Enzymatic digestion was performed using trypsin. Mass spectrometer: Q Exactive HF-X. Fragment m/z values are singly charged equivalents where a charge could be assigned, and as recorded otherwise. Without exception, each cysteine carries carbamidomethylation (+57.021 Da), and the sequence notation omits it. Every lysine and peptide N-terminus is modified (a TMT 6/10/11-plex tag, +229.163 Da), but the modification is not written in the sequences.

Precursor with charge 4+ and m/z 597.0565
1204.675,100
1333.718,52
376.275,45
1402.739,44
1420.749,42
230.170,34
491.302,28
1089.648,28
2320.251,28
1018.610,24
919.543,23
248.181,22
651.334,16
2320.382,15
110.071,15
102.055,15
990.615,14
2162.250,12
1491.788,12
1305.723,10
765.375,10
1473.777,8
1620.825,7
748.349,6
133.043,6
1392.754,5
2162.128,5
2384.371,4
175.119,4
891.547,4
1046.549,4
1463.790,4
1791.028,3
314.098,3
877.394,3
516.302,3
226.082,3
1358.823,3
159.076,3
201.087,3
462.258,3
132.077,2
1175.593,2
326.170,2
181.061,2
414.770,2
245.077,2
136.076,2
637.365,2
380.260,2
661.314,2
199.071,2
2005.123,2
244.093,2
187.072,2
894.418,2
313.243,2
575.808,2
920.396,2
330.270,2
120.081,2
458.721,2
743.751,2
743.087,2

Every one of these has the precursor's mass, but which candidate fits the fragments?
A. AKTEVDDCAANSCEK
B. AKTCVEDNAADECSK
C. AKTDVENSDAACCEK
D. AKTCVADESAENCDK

D

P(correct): 0.99
Identified fragments: Imm-E = 102.055; Imm-C(cam) = 133.043; int(SA) = 159.076; int(AD) = 187.072; int(AE) = 201.087; int(EN-18) = 226.082; cleaved tag = 230.170; int(EN) = 244.093; int(DE) = 245.077; y3^2+ = 326.170; y1 = 376.275; b3^2+ = 380.260; y2 = 491.302; y3 = 651.334; y4-17 = 748.349; y4 = 765.375; y5-17 = 877.394; a4 = 891.547; y5 = 894.418; b4 = 919.543; a5 = 990.615; b5 = 1018.610; b6 = 1089.648; b7 = 1204.675; a8 = 1305.723; b8 = 1333.718; a9 = 1392.754; b9-18 = 1402.739; b9 = 1420.749; a10 = 1463.790; b10-18 = 1473.777; b10 = 1491.788; b11 = 1620.825